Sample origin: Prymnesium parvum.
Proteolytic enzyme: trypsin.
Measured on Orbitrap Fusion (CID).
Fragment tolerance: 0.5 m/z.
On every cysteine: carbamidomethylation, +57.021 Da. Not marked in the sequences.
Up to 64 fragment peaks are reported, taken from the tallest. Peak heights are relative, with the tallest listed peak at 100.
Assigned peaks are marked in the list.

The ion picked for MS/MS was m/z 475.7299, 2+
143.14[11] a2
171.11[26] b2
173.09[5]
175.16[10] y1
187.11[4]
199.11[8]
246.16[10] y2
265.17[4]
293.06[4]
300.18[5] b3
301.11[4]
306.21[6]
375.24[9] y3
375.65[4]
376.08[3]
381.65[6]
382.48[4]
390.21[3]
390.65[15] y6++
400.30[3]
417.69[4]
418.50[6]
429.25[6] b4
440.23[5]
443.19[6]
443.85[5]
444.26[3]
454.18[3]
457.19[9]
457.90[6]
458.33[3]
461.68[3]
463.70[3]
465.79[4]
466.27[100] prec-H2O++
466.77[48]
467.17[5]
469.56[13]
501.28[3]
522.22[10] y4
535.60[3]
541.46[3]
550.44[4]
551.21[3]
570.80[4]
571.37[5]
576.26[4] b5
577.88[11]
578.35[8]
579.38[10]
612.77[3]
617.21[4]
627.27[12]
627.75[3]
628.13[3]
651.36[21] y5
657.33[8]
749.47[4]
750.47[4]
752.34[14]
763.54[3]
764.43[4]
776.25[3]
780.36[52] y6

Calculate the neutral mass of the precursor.
The m/z less the proton mass (1.00728), all multiplied by 2, is 949.445 Da.

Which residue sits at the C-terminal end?
Arginine, i.e. R.

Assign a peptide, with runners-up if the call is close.
AVEEFEAR
How sure: 0.99
Lower-ranked matches: nothing close